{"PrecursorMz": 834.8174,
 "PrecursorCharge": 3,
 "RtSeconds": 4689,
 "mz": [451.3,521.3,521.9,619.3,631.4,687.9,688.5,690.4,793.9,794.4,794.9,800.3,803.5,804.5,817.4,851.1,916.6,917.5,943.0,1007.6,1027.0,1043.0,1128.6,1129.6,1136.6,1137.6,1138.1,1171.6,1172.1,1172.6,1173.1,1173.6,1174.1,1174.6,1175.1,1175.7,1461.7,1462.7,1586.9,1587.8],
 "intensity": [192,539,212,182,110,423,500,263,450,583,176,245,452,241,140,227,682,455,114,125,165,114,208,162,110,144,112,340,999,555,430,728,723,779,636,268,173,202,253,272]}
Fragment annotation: {"b6+": 916.6, "y9++": 794.4, "y4++": 521.3, "b6+ isotope": 917.5, "b5+": 803.5, "y7++": 687.9, "y9+ isotope": 1587.8, "b4+": 690.4, "y9+": 1586.9, "b5+ isotope": 804.5, "b8+": 1128.6, "y1+": 451.3, "b3+": 619.3, "b11+": 1461.7, "b14++": 1027.0, "b8+ isotope": 1129.6, "y12++": 943.0, "y14++": 1043.0}
Ranking:
  (tmtpro)-NAEAIIPDAFDASK(tmtpro)K(tmtpro) [near certain]
Calculated monoisotopic mass: 2501.4311 Da
Cleavages seen: 8 of 14
Source protein: Catalase-peroxidase (katG, A0A291Q0V3)
Residues: 359-373
Taxon: Streptomyces formicae
Observed mass: 2501.430 Da
Residues the ladder does not order: A2-E3, P7-D8, A9-D11, A12-K14

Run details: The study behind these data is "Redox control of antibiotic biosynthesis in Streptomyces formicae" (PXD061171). The sample was obtained from Streptomyces formicae. Recorded for this sample: material: whole-cell biomass; medium: SFM agar; time: 5 days growth. Protein cleavage by trypsin. Mass spectrometer: Orbitrap Eclipse. Fragmentation method: CID. The fragment scans are low resolution (about ±0.5 m/z).